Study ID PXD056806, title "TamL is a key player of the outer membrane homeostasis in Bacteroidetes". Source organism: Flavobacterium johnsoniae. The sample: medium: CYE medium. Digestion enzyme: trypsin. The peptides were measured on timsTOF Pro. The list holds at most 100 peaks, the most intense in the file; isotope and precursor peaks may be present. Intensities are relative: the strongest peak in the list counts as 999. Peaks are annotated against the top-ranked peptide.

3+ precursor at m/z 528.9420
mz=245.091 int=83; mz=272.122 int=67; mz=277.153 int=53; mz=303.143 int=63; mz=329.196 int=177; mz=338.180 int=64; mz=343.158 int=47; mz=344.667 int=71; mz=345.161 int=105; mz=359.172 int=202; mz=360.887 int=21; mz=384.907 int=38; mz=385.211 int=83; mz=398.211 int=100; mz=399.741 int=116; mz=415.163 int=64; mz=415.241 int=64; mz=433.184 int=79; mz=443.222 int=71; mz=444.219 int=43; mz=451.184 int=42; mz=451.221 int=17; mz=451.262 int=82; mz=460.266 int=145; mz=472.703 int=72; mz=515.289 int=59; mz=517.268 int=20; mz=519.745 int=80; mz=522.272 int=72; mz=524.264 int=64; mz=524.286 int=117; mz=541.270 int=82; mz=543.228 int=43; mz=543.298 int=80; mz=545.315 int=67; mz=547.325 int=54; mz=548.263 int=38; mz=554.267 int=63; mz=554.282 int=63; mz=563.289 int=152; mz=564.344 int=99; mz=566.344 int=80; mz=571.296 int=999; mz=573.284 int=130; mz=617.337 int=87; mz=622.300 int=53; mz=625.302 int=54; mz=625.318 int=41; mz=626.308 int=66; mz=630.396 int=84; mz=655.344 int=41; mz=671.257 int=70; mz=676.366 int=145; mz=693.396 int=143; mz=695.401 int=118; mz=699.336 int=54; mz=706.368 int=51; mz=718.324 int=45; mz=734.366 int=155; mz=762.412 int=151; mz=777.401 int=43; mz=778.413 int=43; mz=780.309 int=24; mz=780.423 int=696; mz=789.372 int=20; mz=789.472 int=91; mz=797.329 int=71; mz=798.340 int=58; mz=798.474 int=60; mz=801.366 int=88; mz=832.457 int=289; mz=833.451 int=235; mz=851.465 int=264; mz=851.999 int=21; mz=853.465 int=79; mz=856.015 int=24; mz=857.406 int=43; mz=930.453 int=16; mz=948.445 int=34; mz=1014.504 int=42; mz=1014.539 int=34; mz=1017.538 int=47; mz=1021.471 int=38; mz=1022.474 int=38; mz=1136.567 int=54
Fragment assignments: y2 = 338.180, y3 = 451.262, y4 = 564.344, y5 = 693.396, y6 = 780.423, y7 = 851.465, y8 = 1014.539, b3 = 329.196, b5 = 571.296, b6 = 734.366, b9 = 1021.471, y4-NH3 = 547.325, y5-NH3 = 676.366, y6-H2O = 762.412, y7-H2O = 833.451, y9-NH3 2+ = 563.289, y11-H2O 2+ = 655.344, b5-NH3 = 554.267, b6-NH3 2+ = 359.172, a5 = 543.298, a6 = 706.368, int(IY) = 277.153, int(YASE) = 451.184, b9 isotope = 1022.474
Sequence: RTANQYASELIYR
How sure: 99%
Mods: none | Chemical formula: C69H109N21O22 | Theoretical neutral mass: 1583.8056 Da | Bond coverage: 8 of 12 | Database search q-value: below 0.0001 | Source protein: Porin (SAMN05444388_101124, A0A1M5FVJ1) | Taxon: Flavobacterium johnsoniae | Stretches of unproven order: R1-A3, N4-Q5, Y12-R13